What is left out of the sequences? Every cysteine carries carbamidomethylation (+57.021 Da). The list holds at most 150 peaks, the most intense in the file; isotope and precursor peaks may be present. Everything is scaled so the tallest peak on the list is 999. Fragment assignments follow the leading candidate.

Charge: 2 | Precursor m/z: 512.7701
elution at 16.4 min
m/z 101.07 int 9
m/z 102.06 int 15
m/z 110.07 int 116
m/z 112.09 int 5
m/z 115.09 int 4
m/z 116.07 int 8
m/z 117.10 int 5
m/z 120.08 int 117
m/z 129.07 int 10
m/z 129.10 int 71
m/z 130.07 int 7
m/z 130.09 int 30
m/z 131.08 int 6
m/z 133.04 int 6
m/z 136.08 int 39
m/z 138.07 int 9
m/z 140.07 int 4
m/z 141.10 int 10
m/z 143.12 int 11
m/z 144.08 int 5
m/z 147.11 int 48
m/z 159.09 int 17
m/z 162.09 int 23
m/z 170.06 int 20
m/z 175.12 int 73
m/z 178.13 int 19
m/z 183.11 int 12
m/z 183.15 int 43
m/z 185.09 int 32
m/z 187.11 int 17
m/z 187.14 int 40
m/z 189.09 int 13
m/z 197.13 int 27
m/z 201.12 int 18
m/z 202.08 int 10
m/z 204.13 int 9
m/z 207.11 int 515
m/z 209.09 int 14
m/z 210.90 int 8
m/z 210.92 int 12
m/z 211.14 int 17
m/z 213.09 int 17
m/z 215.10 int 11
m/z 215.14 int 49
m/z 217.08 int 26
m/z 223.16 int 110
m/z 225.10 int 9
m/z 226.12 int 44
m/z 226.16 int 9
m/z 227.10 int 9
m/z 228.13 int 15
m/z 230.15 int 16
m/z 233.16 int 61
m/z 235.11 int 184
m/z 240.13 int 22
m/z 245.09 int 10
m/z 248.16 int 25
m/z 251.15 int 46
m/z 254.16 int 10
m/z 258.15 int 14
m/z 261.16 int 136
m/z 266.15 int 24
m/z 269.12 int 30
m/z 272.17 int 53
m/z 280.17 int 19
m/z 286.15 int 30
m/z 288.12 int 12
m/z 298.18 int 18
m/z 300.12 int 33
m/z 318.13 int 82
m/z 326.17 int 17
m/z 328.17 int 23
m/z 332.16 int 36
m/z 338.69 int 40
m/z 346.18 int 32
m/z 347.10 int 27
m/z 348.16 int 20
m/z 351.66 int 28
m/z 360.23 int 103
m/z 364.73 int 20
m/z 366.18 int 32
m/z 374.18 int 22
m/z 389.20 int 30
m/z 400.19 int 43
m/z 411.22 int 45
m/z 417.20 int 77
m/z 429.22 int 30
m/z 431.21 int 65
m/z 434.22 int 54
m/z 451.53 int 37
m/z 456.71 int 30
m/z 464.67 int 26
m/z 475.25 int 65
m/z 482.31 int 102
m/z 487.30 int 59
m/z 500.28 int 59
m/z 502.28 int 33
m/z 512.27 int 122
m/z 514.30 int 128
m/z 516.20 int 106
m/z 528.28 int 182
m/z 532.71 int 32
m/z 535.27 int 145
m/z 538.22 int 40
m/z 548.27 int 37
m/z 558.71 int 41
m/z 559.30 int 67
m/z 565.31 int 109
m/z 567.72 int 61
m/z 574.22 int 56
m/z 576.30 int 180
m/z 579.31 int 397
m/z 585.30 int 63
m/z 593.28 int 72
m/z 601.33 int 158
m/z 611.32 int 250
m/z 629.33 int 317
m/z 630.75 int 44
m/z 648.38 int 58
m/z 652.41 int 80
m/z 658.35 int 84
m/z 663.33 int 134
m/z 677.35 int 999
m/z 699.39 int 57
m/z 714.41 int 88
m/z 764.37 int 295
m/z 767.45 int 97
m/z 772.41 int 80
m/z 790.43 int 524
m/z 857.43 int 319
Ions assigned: y1 = 147.11, y2 = 261.16, y3 = 360.23, y4 = 475.25, y5 = 576.30, y6 = 677.35, y7 = 790.43, b2 = 235.11, b7 = 764.37, y1-H2O = 129.10, y1-NH3 = 130.09, a2 = 207.11, int(TTD-H2O) = 300.12, int(TTD) = 318.13, int(TTDV) = 417.20, int(ITTD) = 431.21, Imm-F = 120.08
Ranked matches:
1) SFITTDVNK | 0.99
Molecular formula: C45H73N11O16 | Monoisotopic mass: 1023.5237 Da | Mass error: +1.9 ppm | Intensity explained: 38% | Backbone bonds with an ion: 7 of 8 | Source protein: leucine--tRNA ligase (PPAR00522_LOCUS6220, A0A7S0UUZ6) | Location: 212-220 | Measured neutral mass: 1023.526 Da | Order taken from the database: S1-F2
Probable co-eluting peptide: ERIETIDPPAYTK [z=3] - y2 = 248.16, b2 = 286.15, y3 = 411.22, b4 = 528.28, y5 = 579.31, b5 = 629.33, b7 = 857.43

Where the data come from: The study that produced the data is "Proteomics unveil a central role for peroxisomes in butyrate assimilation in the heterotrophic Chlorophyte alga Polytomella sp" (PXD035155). Organism: Polytomella sp. SAG 198.80. The sample: strain: SAG 198.80; material: cells; medium: HBP medium with butyrate (1 gC/L); time: exponential growth phase. Proteins were proteolysed with trypsin. These spectra were measured on Q Exactive HF.